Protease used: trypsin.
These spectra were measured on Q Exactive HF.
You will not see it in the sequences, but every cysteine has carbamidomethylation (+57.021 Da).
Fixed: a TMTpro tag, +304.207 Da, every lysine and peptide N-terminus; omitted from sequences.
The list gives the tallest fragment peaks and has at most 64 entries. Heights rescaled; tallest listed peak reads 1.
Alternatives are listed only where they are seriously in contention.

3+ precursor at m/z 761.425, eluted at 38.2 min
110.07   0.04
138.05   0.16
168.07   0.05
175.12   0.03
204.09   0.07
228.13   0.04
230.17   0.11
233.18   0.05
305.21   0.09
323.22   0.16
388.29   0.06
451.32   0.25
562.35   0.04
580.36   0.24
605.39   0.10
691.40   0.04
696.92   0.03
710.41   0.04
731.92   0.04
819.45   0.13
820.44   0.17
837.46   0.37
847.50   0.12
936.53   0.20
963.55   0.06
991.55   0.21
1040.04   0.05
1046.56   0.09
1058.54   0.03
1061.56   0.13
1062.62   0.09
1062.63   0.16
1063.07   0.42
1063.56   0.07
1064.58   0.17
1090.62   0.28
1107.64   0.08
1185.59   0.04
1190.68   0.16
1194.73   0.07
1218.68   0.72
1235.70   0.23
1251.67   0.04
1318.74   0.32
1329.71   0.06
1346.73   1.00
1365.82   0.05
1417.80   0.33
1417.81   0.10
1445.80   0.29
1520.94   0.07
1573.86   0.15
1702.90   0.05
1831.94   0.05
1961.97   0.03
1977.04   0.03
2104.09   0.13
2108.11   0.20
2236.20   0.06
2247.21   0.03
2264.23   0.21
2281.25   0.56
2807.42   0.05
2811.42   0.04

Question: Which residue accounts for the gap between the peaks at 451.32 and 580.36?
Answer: The match is glutamate (E): gap 129.04, residue mass 129.04.

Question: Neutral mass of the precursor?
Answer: 2281.253 Da = 3 × (m/z − 1.00728).

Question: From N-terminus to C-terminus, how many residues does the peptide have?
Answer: 15 residues long.

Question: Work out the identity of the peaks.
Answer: 228.13 [VQ internal] | 305.21 [intact tag] | 451.32 [y1] | 562.35 [y2-H2O] | 580.36 [y2] | 691.40 [y3-H2O] | 819.45 [y4-H2O] | 820.44 [y4-NH3] | 837.46 [y4] | 847.50 [b5] | 936.53 [y5] | 963.55 [a7] | 991.55 [b7] | 1062.62 [a8] | 1090.62 [b8] | 1190.68 [a9] | 1218.68 [b9] | 1318.74 [a10] | 1329.71 [b10-NH3] | 1346.73 [b10] | 1417.80 [a11] | 1445.80 [b11] | 1573.86 [b12] | 1702.90 [b13] | 1831.94 [b14]

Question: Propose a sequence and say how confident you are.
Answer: RGTVEGSVQQVQEEK
Confidence in the match: confident, 99%
Other possibilities: none found

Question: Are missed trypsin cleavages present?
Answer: 1 left uncut: after R1.

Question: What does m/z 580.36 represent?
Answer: m/z 580.36 is y2: the last 2 residues (EK), charge 1+.

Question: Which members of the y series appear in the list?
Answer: y1, y2, y4 and y5.

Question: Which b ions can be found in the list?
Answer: b5, b7, b8, b9, b10, b11, b12, b13 and b14.